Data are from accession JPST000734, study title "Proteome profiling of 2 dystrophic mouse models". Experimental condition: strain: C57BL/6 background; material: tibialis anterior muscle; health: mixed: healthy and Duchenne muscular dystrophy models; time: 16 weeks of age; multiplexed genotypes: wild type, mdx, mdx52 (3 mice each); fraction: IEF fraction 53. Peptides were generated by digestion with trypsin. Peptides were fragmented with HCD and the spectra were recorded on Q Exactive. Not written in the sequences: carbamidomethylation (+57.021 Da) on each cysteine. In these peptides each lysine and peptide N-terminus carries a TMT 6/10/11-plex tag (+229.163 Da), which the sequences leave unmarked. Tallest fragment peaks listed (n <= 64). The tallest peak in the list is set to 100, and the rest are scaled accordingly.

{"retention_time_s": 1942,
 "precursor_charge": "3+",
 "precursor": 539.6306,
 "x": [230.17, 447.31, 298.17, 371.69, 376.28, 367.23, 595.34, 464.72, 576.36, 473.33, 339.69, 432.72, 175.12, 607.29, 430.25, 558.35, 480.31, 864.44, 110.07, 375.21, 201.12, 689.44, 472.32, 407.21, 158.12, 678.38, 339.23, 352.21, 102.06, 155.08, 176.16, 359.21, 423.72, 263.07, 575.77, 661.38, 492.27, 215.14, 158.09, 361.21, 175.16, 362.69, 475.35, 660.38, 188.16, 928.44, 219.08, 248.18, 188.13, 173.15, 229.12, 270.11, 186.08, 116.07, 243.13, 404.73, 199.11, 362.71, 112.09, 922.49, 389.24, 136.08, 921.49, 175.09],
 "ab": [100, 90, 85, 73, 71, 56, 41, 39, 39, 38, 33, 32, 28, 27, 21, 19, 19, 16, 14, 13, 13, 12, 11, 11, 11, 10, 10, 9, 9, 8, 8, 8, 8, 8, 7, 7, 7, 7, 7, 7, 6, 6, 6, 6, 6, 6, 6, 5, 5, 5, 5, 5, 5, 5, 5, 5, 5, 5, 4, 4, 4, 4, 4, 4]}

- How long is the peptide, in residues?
  Residue count: 10.

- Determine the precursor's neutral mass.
  From (m/z − 1.00728) × 3 we get 1615.870 Da.

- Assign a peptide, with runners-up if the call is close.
  1) HLDM[Oxidation]ADLEAK: 0.99

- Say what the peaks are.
  y1 376.28; y2 447.31; y3 576.36; y4 689.44; b1 367.23; b2 480.31; b3 595.34; b3++ 298.17; b4++ 371.69; b5++ 407.21; b6 928.44; b6++ 464.72; y3-H2O 558.35; b4-CH4SO 678.38; b4-H2O++ 362.69; b6-CH4SO 864.44; a1 339.23; LD-CO internal 201.12; LE-CO internal 215.14; M[Oxidation]A internal 219.08; LD internal 229.12; LE internal 243.13; DM[Oxidation] internal 263.07; Imm-E 102.06; Imm-H 110.07; whole tag 230.17

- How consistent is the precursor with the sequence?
  Against the calculated m/z of 539.6288, the error is +3.4 ppm.

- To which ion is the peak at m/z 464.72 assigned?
  The identity of the m/z 464.72 peak is b6++: the first 6 residues (HLDMAD), charge 2+.

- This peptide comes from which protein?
  2-amino-3-ketobutyrate coenzyme A ligase, mitochondrial (Gcat, O88986), residues 175 to 184.